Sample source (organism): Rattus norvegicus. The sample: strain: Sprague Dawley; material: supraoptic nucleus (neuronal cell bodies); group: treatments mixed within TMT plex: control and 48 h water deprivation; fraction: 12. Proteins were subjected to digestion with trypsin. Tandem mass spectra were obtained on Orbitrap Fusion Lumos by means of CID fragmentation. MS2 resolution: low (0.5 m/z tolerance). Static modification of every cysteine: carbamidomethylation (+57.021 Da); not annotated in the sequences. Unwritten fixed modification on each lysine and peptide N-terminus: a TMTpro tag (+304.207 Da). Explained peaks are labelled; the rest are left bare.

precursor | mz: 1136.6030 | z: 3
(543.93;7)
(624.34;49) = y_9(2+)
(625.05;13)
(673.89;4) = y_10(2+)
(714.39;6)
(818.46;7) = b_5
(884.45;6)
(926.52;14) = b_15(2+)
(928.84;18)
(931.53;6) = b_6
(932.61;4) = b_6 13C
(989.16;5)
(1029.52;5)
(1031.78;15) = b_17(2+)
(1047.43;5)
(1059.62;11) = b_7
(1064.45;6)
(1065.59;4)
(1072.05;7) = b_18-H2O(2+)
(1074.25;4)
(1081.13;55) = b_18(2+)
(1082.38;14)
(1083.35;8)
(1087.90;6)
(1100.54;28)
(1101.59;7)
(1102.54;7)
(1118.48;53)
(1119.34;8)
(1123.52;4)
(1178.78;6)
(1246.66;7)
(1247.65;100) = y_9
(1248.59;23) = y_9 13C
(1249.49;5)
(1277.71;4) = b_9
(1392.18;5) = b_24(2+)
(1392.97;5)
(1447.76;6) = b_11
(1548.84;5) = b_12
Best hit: EAEALLQSMGLTTDSPIVPPPM(+15.99)SPSSK (prob. 90%)
Modified residues: oxidation on M22
Formula: C136[13C]14H249N31[15N]4O49S2
Monoisotopic mass: 3406.7861 Da
Matched intensity: 57%
Bond coverage: 10 of 26
Precursor neutral mass: 3406.787 Da